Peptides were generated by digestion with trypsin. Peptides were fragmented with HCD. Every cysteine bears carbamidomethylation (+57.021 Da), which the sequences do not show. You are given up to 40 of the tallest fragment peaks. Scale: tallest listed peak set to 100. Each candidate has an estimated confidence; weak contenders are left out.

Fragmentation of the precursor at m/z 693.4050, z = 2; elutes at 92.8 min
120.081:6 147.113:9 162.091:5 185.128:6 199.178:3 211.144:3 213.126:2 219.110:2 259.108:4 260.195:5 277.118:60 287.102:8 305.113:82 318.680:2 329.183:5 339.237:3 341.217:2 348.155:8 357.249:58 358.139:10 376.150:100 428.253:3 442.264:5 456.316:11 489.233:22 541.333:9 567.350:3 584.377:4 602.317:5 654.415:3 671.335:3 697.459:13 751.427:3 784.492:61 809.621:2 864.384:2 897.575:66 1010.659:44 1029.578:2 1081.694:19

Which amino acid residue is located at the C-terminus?
Lysine, K.

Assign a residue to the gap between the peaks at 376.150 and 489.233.
The peaks are 113.083 apart, matching leucine or isoleucine (L/I) with residue mass 113.084.

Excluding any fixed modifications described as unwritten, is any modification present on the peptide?
Reportable modification: yes; acetylation on the N-terminus.

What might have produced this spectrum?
{"[Acetyl]-DFALLSLQVPLK": 0.99}

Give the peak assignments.
376.150 [b3]; 305.113 [b2]; 897.575 [y8]; 784.492 [y7]; 277.118 [a2]; 357.249 [y3]; 1010.659 [y9]; 489.233 [b4]; 1081.694 [y10]; 697.459 [y6]; 456.316 [y4]; 358.139 [b3-18]; 147.113 [y1]; 287.102 [b2-18]; 348.155 [a3]; 185.128 [int. AL]; 120.081 [F immonium]; 442.264 [int. LSLQ]; 602.317 [b5]; 329.183 [int. SLQ]; 260.195 [y2]; 584.377 [y5]; 428.253 [int. SLQV]; 339.237 [y3-18]; 211.144 [int. PL]; 671.335 [b6-18]; 567.350 [y5-17]; 219.110 [int. FA]; 341.217 [int. LQV]

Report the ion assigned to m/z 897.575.
It is y8 at m/z 897.575: the last 8 residues (LSLQVPLK), charge 1+.